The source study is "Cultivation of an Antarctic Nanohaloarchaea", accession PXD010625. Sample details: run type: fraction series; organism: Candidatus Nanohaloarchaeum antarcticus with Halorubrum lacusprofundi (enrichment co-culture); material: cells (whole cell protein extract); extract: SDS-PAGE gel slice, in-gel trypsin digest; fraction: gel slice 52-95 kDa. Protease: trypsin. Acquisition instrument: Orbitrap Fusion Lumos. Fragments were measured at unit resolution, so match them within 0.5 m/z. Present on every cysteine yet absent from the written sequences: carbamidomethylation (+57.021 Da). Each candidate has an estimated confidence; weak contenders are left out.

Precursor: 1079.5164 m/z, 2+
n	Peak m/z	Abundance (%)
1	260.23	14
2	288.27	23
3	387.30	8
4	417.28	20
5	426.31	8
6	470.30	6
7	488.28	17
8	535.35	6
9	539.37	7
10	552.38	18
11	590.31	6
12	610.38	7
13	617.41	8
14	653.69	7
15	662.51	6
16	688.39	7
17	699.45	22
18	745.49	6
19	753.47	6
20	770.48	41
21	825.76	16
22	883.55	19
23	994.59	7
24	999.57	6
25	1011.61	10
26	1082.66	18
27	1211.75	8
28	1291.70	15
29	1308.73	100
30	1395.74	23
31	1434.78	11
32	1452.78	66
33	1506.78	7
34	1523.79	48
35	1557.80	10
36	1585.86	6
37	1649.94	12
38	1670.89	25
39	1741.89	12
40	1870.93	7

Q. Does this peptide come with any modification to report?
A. No, nothing to report.

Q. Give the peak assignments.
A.
552.38	y4
699.45	y5
770.48	y6
883.55	y7
1011.61	y8
1082.66	y9
1211.75	y10
1308.73	y11
1395.74	y12
1452.78	y13
1523.79	y14
1670.89	y15
1741.89	y16
1870.93	y17
288.27	b2
417.28	b3
488.28	b4
535.35	y4-NH3
994.59	y8-NH3
1291.70	y11-NH3
1434.78	y13-H2O
1506.78	y14-NH3
470.30	b4-H2O
617.41	b5-H2O
688.39	b6-H2O
745.49	b7-H2O
260.23	a2

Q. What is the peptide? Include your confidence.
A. TWEAFAGSPEAQIAFNQYK
Match probability: 0.99